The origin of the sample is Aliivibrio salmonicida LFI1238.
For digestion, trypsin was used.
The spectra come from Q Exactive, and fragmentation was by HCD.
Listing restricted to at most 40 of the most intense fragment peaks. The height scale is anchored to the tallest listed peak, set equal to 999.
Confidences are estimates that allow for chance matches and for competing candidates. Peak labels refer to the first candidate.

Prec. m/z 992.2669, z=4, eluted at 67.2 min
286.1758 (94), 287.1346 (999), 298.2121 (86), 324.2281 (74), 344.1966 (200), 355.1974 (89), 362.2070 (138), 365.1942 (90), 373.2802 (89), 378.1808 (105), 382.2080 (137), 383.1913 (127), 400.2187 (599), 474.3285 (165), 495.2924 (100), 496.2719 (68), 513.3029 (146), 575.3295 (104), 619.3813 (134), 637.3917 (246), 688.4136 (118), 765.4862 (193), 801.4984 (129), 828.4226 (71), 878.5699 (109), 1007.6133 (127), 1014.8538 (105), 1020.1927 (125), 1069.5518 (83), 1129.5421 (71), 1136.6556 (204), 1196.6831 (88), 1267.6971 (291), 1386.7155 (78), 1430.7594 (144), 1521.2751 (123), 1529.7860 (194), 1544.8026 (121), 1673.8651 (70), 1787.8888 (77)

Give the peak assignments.
y3 +LLK 373.2802
y4 +T 474.3285
y5 +Y 637.3917
y6 +K 765.4862
y7 +I 878.5699
y8 +E 1007.6133
y9 +E 1136.6556
y10 +M 1267.6971
y11 +Y 1430.7594
y12 +N 1544.8026
y14 +DQ 1787.8888
y18^2 1129.5421
y25^2 1529.7860
y25^3 1020.1927
b3 +NTA 287.1346
b4 +L 400.2187
b5 +L 513.3029
y5-H2O 619.3813
y13-NH3^2 828.4226
y25-NH3^2 1521.2751
b4-H2O 382.2080
b4-NH3 383.1913
b5-H2O 495.2924
b5-NH3 496.2719
int(TAL) 286.1758
int(ALL) 298.2121
int(PLI) 324.2281
int(LFT-H2O) 344.1966
int(LFT) 362.2070
int(INH) 365.1942
int(PLINH) 575.3295
int(PLINHL) 688.4136

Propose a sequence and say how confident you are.
NTALLFTFPLINHLINNNQDQNYMEEIKYTLLK
P(correct): 0.99